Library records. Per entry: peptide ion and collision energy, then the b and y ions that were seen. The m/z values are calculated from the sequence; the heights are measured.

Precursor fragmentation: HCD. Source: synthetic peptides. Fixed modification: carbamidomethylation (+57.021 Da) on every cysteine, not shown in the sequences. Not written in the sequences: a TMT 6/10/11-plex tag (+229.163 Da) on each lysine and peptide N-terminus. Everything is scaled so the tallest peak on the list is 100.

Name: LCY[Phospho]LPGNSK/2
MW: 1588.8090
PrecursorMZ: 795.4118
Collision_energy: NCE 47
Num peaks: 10
343.254 78 b1
376.276 27 y1
463.308 19 y2
503.285 100 b2
577.351 8 y3
634.372 10 y4
731.425 47 y5
746.315 26 b3
844.509 3 y6
859.399 6 b4

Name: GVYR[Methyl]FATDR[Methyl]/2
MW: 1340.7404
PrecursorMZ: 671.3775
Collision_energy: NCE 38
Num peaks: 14
189.135 100 y1
287.192 7 b1
304.162 7 y2
360.224 2 b4++
386.260 10 b2
405.209 1 y3
476.246 1 y4
519.800 2 b7++
549.323 7 b3
577.314 46 b8++
623.315 6 y5
719.440 2 b4
1038.593 2 b7
1153.620 38 b8

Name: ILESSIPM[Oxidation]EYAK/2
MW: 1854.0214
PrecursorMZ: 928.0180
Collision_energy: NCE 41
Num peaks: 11
343.254 100 b1
376.276 62 y1
447.313 36 y2
456.338 47 b2
585.381 59 b3
610.376 35 y3
672.413 55 b4
739.419 13 y4
759.445 94 b5
872.529 28 b6
983.507 4 y6

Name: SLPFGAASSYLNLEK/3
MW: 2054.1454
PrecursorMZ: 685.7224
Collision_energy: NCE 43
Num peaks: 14
317.202 23 b1
366.726 24 y4++
376.276 92 y1
430.286 88 b2
505.318 71 y2
618.402 37 y3
674.407 26 b4
731.429 100 b5
732.445 69 y4
802.466 62 b6
845.529 17 y5
873.503 23 b7
960.535 10 b8
1047.567 10 b9

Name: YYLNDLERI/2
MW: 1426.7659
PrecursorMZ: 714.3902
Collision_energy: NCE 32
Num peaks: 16
132.102 3 y1
288.203 30 y2
393.234 38 b1
417.246 22 y3
530.330 95 y4
556.297 30 b2
645.357 5 y5
648.843 46 b8++
669.381 22 b3
759.400 14 y6
783.424 14 b4
872.484 11 y7
898.451 100 b5
1011.535 16 b6
1035.547 27 y8
1140.578 22 b7

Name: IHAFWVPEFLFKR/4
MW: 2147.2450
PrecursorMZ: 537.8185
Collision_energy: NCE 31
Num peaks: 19
175.119 1 y1
240.660 10 b2++
276.179 11 b3++
343.254 3 b1
349.713 10 b4++
389.236 11 y7+++
442.753 16 b5++
470.303 6 y5++
480.313 11 b2
492.287 7 b6++
534.824 3 y6++
551.350 12 b3
583.350 100 y7++
632.884 20 y8++
698.419 13 b4
725.924 22 y9++
799.458 6 y10++
884.498 3 b5
983.566 1 b6

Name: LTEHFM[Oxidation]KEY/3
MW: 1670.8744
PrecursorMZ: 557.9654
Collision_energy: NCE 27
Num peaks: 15
182.081 2 y1
343.254 2 b1
355.705 100 b4++
429.240 46 b5++
444.302 3 b2
481.746 33 y5++
502.757 36 b6++
550.276 19 y6++
573.345 94 b3
665.321 4 y8++
668.382 69 y3
710.403 89 b4
815.417 52 y4
857.472 3 b5
962.485 29 y5

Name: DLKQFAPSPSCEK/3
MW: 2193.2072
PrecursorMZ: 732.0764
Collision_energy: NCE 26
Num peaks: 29
345.197 5 b1
376.276 8 y1
376.694 1 y4++
408.273 4 b3++
425.221 16 y5++
468.737 2 y6++
472.302 12 b4++
505.318 3 y2
517.263 21 y7++
545.837 32 b5++
552.781 3 y8++
581.355 100 b6++
629.882 7 b7++
665.349 4 y3
673.398 36 b8++
752.381 5 y4
765.440 3 b10++
845.455 1 b11++
849.434 29 y5
868.974 3 y11++
925.516 5 y12++
936.466 8 y6
943.598 2 b4
1033.519 52 y7
1090.666 3 b5
1104.556 11 y8
1161.703 16 b6
1251.624 3 y9
1345.788 3 b8

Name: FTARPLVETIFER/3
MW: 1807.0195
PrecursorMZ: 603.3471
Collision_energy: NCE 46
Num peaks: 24
175.119 100 y1
226.119 6 y3++
304.162 9 y2
353.216 9 b4++
377.239 27 b1
451.230 12 y3
458.284 6 b6++
478.286 42 b2
507.819 9 b7++
549.323 22 b3
552.308 1 y9++
564.314 11 y4
572.340 33 b8++
622.864 19 b9++
665.362 24 y5
679.406 5 b10++
705.424 2 b4
716.401 3 y12++
794.404 20 y6
893.473 19 y7
1006.557 11 y8
1103.609 35 y9
1143.672 4 b8
1244.720 3 b9

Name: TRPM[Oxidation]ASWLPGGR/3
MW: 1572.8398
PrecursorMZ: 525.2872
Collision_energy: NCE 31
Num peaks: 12
175.119 4 y1
193.611 2 y4++
244.163 2 b2++
386.215 15 y4
499.299 100 y5
538.281 6 b7++
594.823 13 b8++
671.861 2 b10++
685.378 6 y6
700.371 4 b11++
772.410 4 y7
843.447 2 y8

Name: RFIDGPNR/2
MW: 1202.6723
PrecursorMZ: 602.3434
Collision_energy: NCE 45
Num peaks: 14
175.119 52 y1
289.162 1 y2
381.229 19 b4++
386.215 3 y3
386.271 17 b1
409.740 3 b5++
443.236 100 y4
458.266 2 b6++
533.340 5 b2
558.263 1 y5
646.424 6 b3
671.347 2 y6
761.451 24 b4
818.416 7 y7

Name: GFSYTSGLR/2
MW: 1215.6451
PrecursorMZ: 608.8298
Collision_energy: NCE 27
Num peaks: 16
175.119 100 y1
287.192 18 b1
288.203 5 y2
345.224 6 y3
432.257 6 y4
434.260 14 b2
521.292 17 b3
533.304 8 y5
684.355 25 b4
696.367 7 y6
783.400 9 y7
785.403 21 b5
872.435 13 b6
929.457 30 b7
930.468 23 y8
1042.541 26 b8